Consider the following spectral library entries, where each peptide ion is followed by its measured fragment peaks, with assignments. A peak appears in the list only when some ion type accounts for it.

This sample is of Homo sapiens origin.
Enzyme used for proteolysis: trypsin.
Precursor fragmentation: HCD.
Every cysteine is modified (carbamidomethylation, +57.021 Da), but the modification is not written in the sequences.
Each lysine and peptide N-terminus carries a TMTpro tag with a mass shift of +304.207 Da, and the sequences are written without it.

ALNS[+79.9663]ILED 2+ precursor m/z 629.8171
[215.1387,0.123] = int(LE-CO)
[243.1334,0.153] = int(LE)
[245.0763,0.442] = y2-H2O
[263.0868,0.053] = y2
[305.2136,0.035] = tag ion
[348.2556,0.062] = a1
[376.1707,0.017] = y3
[376.2504,0.361] = b1
[461.3385,0.031] = a2
[489.3340,0.352] = b2
[575.3830,0.022] = a3
[603.3770,0.246] = b3
[672.3979,1.000] = b4-H3PO4
[785.4814,0.597] = b5-H3PO4
[898.5659,0.083] = b6-H3PO4
Probability: 0.99

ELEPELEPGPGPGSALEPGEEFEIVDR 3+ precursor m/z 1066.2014
[155.0813,0.334] = int(PG)
[175.1187,0.409] = y1
[199.1074,0.127] = int(EP-CO)
[212.1027,0.133] = int(GPG)
[227.1024,0.218] = int(EP)
[242.1131,0.116] = int(PGS)
[284.1236,0.144] = int(EPG)
[305.2138,0.161] = tag ion
[309.1556,0.189] = int(PGPG)
[313.1500,0.143] = int(PGSA)
[413.1653,0.130] = int(EPGE)
[434.2566,0.322] = b1
[502.2967,0.163] = y4
[547.3401,0.237] = b2
[648.3881,0.141] = a3
[676.3824,0.892] = b3
[689.2760,0.115] = int(PGEEFE)
[902.4769,0.354] = b5
[907.4487,0.140] = y7
[949.9560,0.129] = y18++
[1015.5601,0.308] = b6
[1026.9950,0.391] = y20++
[1144.6039,0.833] = b7
[1190.5664,1.000] = y10
[1319.6073,0.161] = y11
[1320.6068,0.161] = y11 M+1
[1432.6925,0.241] = y12
[1503.7294,0.139] = y13
[1504.7341,0.142] = y13 M+1
[1744.8323,0.125] = y16
Probability: 0.99

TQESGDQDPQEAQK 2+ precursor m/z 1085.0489
[226.1180,0.121] = int(PQ)
[305.2135,0.234] = tag ion
[406.2611,0.262] = b1
[451.3184,0.468] = y1
[534.3198,0.120] = b2
[579.3771,0.303] = y2
[635.3664,0.095] = a3
[650.4135,0.300] = y3
[663.3609,0.181] = b3
[750.3939,0.151] = b4
[779.4561,0.155] = y4
[922.4423,0.293] = b6
[1004.5670,1.000] = y6
[1050.4973,0.128] = b7
[1076.5433,0.267] = p-NH3++
[1165.5267,0.774] = b8
[1166.5302,0.976] = b8 M+1
[1519.6802,0.075] = b11
Probability: 0.99

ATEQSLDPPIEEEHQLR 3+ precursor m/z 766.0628
[173.1281,0.121] = int(SL-CO)
[175.1187,0.253] = y1
[183.1488,0.294] = int(PI-CO)
[201.1231,0.092] = int(SL)
[211.1437,0.092] = int(PI)
[288.2025,0.076] = y2
[305.2134,0.127] = tag ion
[316.1500,0.077] = int(SLD)
[376.2506,0.360] = b1
[416.2606,0.102] = y3
[459.2873,0.154] = b2-H2O
[477.2980,0.367] = b2
[553.3188,0.283] = y4
[575.7947,0.367] = y9++
[578.3455,0.100] = a3
[606.3404,0.622] = b3
[624.3209,1.000] = y10++
[682.3616,0.197] = y5
[706.4032,0.082] = a4
[734.3987,0.388] = b4
[803.4198,0.282] = b5-H2O
[811.4031,0.239] = y6
[821.4304,0.413] = b5
[922.4347,0.097] = y7-H2O
[934.5143,0.084] = b6
[940.4451,0.470] = y7
[1049.5408,0.815] = b7
[1053.5294,0.269] = y8
[1150.5815,0.749] = y9
[1247.6337,0.766] = y10
[1362.6608,0.081] = y11
[1363.6605,0.087] = y11 M+1
Probability: 0.99